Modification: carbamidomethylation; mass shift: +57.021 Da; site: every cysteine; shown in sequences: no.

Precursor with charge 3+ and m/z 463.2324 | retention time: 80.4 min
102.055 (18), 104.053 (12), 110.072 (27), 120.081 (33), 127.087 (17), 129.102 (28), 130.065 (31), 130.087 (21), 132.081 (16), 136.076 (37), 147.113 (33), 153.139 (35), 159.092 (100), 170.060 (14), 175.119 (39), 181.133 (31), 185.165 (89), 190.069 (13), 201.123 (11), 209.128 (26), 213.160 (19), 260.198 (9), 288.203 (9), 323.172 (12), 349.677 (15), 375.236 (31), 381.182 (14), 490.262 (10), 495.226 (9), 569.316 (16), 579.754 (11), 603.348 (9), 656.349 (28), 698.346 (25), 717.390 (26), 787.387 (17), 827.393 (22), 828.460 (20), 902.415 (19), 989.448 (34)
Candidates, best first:
1. IVWSDMSGHSIR, almost certain, 99%
PTMs: none; Formula: C60H94N18O18S; Precursor mass error: +2.8 ppm; Share of listed intensity explained: 48%; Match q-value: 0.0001; Protein: Nidogen (nid-1, Q93791); Organism: Caenorhabditis elegans; Stretches of unproven order: I1-V2, G8-H9
Labelled peaks: imm. M = 104.053, imm. H = 110.072, imm. W = 159.092, y1 = 175.119, a2 = 185.165, int SI = 201.123, b2 = 213.160, y2 = 288.203, y3 = 375.236, y9(2+) = 495.226, y5 = 569.316, y10-17(2+) = 579.754, y6 = 656.349, y7 = 787.387, y8 = 902.415, y9 = 989.448

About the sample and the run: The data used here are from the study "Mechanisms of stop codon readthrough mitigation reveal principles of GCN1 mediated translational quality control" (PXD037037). Organisms in this study: Caenorhabditis elegans and Homo sapiens. Protein cleavage by trypsin. MS instrument: Q Exactive HF | fragmentation: HCD.